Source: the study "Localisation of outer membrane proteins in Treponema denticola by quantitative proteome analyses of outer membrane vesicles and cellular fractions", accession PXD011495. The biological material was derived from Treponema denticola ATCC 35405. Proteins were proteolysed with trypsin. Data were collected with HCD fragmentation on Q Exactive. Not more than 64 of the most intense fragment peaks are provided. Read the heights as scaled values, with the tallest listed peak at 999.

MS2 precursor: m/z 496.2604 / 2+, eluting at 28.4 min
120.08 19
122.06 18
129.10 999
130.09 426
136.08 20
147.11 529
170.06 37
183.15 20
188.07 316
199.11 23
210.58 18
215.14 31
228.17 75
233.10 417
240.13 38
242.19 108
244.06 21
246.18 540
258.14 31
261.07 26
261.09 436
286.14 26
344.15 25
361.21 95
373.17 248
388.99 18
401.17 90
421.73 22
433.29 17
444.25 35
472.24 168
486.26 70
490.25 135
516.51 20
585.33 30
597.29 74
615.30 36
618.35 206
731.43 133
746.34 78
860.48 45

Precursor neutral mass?
Using (m/z − 1.00728) × 2, the mass is 990.506 Da.

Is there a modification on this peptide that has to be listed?
None to report.

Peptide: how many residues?
A total of 8 residues.

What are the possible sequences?
  MEIKEDVK 99%

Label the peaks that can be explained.
mz,ion
129.10,y1-H2O
130.09,y1-NH3
147.11,y1
228.17,y2-H2O
233.10,a2
240.13,internal KE-H2O
242.19,internal IK
246.18,y2
258.14,internal KE
261.09,b2
344.15,internal EDV
361.21,y3
373.17,internal KED
421.73,y7-H2O++
472.24,y4-H2O
486.26,internal IKED
490.25,y4
618.35,y5
731.43,y6
746.34,b6
860.48,y7

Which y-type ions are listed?
y1, y2, y3, y4, y5, y6 and y7.

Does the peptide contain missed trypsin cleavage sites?
After K4; 1 in total.